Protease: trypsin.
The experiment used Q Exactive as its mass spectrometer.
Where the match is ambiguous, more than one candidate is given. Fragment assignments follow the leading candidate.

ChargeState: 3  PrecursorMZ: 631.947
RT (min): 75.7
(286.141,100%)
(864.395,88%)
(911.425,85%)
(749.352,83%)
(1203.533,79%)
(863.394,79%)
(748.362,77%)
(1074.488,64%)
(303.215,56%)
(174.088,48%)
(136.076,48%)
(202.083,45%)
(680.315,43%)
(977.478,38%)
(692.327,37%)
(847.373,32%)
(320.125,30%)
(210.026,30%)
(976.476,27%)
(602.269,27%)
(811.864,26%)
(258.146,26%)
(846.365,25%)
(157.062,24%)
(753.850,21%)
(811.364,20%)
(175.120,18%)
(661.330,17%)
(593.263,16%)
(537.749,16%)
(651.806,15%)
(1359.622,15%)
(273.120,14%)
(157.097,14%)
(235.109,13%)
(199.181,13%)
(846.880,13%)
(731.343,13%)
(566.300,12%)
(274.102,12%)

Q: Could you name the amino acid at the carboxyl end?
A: R (arginine).

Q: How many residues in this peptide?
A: Number of residues: 16.

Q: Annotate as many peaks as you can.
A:
  175.120 y1 +R
  303.215 y2 +K
  661.330 y5 +END
  748.362 y6 +S
  911.425 y7 +Y
  1074.488 y8 +Y
  537.749 y8^2
  1203.533 y9 +E
  602.269 y9^2
  651.806 y10^2 +V
  1359.622 y11 +G
  680.315 y11^2
  753.850 y12^2 +F
  811.364 y13^2 +D
  846.880 y14^2 +A
  202.083 b2 +NS
  273.120 b3 +A
  593.263 y9-H2O^2
  174.088 a2
  157.097 internal GV
  274.102 internal SAD
  286.141 internal GVE
  320.125 internal DFG
  136.076 imm. Y
  811.864 y13^2 13C

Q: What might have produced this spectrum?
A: NSADFGVEYYSENDKR
Assignment confidence: very strong, 99%
Other contenders: none

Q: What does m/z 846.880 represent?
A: The peak at m/z 846.880 is the ion y14^2, which here means the last 14 residues (ADFGVEYYSENDKR), charge 2+.